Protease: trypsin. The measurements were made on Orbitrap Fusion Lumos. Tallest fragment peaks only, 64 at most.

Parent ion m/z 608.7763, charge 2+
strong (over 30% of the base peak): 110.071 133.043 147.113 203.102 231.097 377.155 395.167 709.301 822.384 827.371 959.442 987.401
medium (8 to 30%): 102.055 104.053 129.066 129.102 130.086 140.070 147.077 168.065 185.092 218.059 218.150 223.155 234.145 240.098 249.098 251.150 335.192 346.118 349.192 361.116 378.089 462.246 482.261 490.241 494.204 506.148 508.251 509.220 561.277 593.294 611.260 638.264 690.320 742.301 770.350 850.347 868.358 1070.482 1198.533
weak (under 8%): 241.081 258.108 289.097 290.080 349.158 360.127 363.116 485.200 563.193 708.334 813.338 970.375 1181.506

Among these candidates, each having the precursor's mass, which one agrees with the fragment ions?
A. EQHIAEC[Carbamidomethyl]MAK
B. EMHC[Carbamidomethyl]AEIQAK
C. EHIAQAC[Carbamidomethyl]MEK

EQHIAEC[Carbamidomethyl]MAK, labeled A.

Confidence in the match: high, 99%
Marked peaks: 147.113 is y1 | 218.150 is y2 | 349.192 is y3 | 509.220 is y4 | 638.264 is y5 | 709.301 is y6 | 822.384 is y7 | 959.442 is y8 | 258.108 is b2 | 395.167 is b3 | 508.251 is b4 | 708.334 is b6 | 868.358 is b7 | 129.102 is y1-H2O | 130.086 is y1-NH3 | 1070.482 is y9-NH3 | 240.098 is b2-H2O | 241.081 is b2-NH3 | 377.155 is b3-H2O | 490.241 is b4-H2O | 561.277 is b5-H2O | 690.320 is b6-H2O | 850.347 is b7-H2O | 102.055 is a1 | 223.155 is internal-HI-CO | 251.150 is internal-HI | 290.080 is internal-EC[Carbamidomethyl] | 361.116 is internal-AEC[Carbamidomethyl] | 363.116 is internal-C[Carbamidomethyl]MA | 104.053 is imm. M | 110.071 is imm. H | 133.043 is imm. C(cam)